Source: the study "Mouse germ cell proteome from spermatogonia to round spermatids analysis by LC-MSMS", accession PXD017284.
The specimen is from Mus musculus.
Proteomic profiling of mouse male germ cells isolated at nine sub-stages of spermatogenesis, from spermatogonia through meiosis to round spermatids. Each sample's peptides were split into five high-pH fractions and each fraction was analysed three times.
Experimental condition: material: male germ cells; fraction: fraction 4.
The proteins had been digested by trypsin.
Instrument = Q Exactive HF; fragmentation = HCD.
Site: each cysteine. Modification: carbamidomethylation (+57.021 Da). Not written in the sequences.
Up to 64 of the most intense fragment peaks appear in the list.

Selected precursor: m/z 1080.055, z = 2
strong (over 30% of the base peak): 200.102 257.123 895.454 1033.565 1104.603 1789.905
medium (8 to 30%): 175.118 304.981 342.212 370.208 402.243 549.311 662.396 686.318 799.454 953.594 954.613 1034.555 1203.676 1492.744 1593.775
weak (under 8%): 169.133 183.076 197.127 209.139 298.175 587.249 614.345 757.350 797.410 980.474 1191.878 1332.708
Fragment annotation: y1 +R 175.118 | y3 +LN 402.243 | y4 +F 549.311 | y5 +L 662.396 | y6 +H 799.454 | y8 +PH 1033.565 | y9 +A 1104.603 | y10 +V 1203.676 | y11 +E 1332.708 | y12 +C 1492.744 | y13 +T 1593.775 | y15 +PV 1789.905 | y15^2+ 895.454 | b2 +AQ 200.102 | b3 +G 257.123 | b4 +L 370.208 | b2-NH3 183.076 | a4 342.212 | PV-CO internal 169.133 | PV internal 197.127 | PVT internal 298.175 | PVTCE internal 587.249 | PVTCEV internal 686.318
Best match: AQGLPVTCEVAPHHLFLNR - 99%
PTMs: only the fixed ones
Elemental formula: C96H151N29O26S
Monoisotopic mass: 2158.1106 Da
Share of listed intensity explained: 85%
Protein match: Multifunctional protein CAD (Cad, B2RQC6)
Taxon: Mus musculus